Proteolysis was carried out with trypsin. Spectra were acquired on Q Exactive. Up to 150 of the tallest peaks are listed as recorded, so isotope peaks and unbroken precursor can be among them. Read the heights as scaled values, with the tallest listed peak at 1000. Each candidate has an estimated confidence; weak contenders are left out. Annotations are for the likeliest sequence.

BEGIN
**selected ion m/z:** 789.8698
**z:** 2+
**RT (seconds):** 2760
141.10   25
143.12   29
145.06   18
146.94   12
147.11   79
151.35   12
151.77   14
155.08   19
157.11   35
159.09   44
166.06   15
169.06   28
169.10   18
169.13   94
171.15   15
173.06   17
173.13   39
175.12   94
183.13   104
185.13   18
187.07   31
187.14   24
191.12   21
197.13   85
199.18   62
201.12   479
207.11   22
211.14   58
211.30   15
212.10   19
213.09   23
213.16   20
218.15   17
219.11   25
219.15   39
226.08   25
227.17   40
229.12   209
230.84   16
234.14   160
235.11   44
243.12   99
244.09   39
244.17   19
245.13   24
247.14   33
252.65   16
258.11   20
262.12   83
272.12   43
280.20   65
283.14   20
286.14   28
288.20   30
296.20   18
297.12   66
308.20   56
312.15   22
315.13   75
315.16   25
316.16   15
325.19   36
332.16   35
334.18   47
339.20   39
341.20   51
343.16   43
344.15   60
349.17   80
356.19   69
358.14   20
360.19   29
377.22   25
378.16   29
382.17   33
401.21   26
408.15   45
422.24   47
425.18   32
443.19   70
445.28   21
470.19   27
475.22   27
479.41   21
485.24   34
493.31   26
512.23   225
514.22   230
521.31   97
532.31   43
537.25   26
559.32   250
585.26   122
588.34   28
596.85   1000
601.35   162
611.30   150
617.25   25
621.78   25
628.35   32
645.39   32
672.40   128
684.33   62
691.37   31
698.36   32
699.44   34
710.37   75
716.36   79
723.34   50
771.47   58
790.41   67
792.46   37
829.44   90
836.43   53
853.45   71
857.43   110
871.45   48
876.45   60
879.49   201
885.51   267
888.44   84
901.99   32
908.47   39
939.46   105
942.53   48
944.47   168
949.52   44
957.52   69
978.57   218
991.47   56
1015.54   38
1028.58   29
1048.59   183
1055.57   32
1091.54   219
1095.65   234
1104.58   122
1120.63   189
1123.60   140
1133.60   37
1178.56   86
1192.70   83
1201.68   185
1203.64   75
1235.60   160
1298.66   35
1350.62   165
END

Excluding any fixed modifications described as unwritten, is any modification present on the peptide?
No, there is none to report.

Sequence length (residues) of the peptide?
Length: 14 residues.

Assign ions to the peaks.
- 147.11: y1
- 201.12: a2
- 229.12: b2
- 234.14: y2
- 286.14: LDG internal
- 316.16: SFV-H2O internal
- 334.18: SFV internal
- 344.15: b3
- 349.17: y3
- 378.16: VYD internal
- 470.19: b5-H2O
- 512.23: y4
- 611.30: y5
- 617.25: b6-H2O
- 710.37: y6
- 723.34: y13-H2O 2+
- 857.43: y7
- 944.47: y8
- 1091.54: y9
- 1178.56: y10
- 1235.60: y11
- 1350.62: y12

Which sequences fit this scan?
DLDGSFSFVVYDSK, very high

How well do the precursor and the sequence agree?
Expected m/z 789.8698; deviation +0.1 ppm.

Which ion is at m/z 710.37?
The peak at m/z 710.37 is the ion y6, which here means the last 6 residues (VVYDSK), charge 1+.

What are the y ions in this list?
y1, y2, y3, y4, y5, y6, y7, y8, y9, y10, y11 and y12.

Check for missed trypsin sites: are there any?
No.